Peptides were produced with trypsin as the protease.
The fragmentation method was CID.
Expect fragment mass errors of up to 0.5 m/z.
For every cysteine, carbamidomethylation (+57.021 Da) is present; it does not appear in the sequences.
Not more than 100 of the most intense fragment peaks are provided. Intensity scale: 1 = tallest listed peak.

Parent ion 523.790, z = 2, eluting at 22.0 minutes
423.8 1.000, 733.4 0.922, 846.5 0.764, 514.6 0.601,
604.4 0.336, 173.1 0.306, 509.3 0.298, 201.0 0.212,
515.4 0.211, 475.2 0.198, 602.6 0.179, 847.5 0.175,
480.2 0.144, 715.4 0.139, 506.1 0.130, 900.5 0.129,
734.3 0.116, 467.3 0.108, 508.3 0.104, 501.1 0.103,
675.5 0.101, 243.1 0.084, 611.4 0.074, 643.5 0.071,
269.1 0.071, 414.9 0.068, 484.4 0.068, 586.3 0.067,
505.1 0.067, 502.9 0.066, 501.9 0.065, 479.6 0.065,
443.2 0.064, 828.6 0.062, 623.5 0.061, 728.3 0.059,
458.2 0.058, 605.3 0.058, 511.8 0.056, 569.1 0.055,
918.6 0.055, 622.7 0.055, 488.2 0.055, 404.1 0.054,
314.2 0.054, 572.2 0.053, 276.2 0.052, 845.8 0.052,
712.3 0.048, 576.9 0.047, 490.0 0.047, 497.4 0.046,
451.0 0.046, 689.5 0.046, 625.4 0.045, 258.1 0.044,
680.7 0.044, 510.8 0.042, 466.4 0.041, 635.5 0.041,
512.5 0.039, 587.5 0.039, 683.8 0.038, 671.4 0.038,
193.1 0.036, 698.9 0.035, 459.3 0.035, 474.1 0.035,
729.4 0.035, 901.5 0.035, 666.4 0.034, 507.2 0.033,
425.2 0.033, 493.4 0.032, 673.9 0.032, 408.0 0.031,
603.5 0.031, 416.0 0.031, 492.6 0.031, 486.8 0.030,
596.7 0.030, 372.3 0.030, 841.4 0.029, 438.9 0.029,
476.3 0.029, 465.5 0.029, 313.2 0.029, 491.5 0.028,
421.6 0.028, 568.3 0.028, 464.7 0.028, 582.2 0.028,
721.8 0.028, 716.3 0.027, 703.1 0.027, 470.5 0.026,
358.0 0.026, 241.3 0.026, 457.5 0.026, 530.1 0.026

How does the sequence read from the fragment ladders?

Since the precursor at m/z 523.790 has charge 2+, its neutral mass is 1045.565 Da.

The y ions, taken from the C-terminus, build up from water plus a proton (19.018):
y2 276.2: +257.2 = possibly A + W, or C(+57.02) + P, or E + K/Q, or R + T
y4 475.2: +199.0 = possibly A + K/Q
y5 604.4: +129.2 = E
y6 733.4: +129.0 = E
y7 846.5: +113.1 = L/I
Between the last y ion and the whole peptide (MH+): 200.1 = possibly A + E, or L/I + S, or T + V

Reading the b ions from the N-terminus, with a proton (1.007) as the start:
b2 201.0: +200.0 = possibly A + E, or L/I + S, or T + V
b3 314.2: +113.2 = L/I
b4 443.2: +129.0 = E
b6 643.5: +200.3 = possibly A + E, or L/I + S, or T + V
b8 900.5: +257.0 = possibly A + W, or C(+57.02) + P, or E + K/Q, or R + T
Taking water and the last b ion from MH+ leaves 128.1 = K/Q

The complement of y 475.2 lies 71.1 from b 643.5: A
The complement of y 276.2 lies 127.9 from b 643.5: K/Q
The complement of y 276.2 lies 129.1 from b 900.5: E

Sequence with mass gaps: <200.0>LEEA(K/Q)E(K/Q). Mass does not tell L from I, so L stands for either.

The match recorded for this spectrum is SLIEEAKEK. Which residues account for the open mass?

The gap of 200.0 is SL, calculated 200.116.
Peptide mass: 1045.566 Da (calculated).

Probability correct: 0.99
Identified fragments:
m/z 276.2: y2 +EK
m/z 475.2: y4 +AK
m/z 604.4: y5 +E
m/z 733.4: y6 +E
m/z 846.5: y7 +I
m/z 423.8: y7++
m/z 480.2: y8++ +L
m/z 201.0: b2 +SL
m/z 314.2: b3 +I
m/z 443.2: b4 +E
m/z 643.5: b6 +EA
m/z 900.5: b8 +KE
m/z 586.3: y5-H2O
m/z 715.4: y6-H2O
m/z 625.4: b6-H2O
m/z 173.1: a2
m/z 514.6: p-H2O++
m/z 476.3: y4 M+1
m/z 605.3: y5 M+1
m/z 734.3: y6 M+1
m/z 847.5: y7 M+1
m/z 901.5: b8 M+1